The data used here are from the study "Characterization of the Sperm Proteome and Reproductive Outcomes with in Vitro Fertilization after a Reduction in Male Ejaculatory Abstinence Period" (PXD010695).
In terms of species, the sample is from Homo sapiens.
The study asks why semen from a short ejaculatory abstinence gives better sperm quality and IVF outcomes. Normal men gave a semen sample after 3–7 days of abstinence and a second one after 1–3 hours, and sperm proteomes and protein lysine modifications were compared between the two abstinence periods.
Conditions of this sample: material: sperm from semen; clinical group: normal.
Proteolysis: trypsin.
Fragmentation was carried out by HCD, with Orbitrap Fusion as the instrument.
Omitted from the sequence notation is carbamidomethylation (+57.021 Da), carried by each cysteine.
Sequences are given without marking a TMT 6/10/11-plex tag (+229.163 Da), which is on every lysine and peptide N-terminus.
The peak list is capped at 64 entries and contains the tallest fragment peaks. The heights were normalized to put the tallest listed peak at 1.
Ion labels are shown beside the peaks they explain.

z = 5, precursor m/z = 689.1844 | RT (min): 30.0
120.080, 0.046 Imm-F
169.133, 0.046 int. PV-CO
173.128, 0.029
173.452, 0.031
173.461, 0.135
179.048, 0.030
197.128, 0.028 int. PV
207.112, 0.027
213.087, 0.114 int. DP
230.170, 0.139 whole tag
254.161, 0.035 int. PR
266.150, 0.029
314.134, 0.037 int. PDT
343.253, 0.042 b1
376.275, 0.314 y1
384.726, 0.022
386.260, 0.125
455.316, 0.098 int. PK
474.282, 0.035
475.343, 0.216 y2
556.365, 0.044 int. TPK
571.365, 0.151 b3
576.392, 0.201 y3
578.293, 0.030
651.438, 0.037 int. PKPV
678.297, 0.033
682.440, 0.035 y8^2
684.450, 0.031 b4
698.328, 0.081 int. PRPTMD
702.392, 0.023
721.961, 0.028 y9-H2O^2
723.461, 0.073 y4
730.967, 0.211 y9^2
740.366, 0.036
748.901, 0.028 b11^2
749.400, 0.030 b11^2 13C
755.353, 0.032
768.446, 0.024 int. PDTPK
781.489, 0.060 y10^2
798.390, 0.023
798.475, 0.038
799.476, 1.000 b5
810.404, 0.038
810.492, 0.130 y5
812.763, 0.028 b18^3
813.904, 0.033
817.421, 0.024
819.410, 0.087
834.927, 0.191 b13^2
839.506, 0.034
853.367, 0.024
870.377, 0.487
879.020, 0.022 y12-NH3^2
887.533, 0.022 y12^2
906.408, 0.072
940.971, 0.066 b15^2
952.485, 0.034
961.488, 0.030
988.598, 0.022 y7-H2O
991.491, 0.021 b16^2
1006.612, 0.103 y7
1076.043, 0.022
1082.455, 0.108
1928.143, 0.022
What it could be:
1. LLDLDPRPTMDGDPDTPKPVSFTVK	99%
Molecular formula: C146[13C]12H256N33[15N]3O46S
Monoisotopic mass: 3440.8834 Da
Precursor error: +0.6 ppm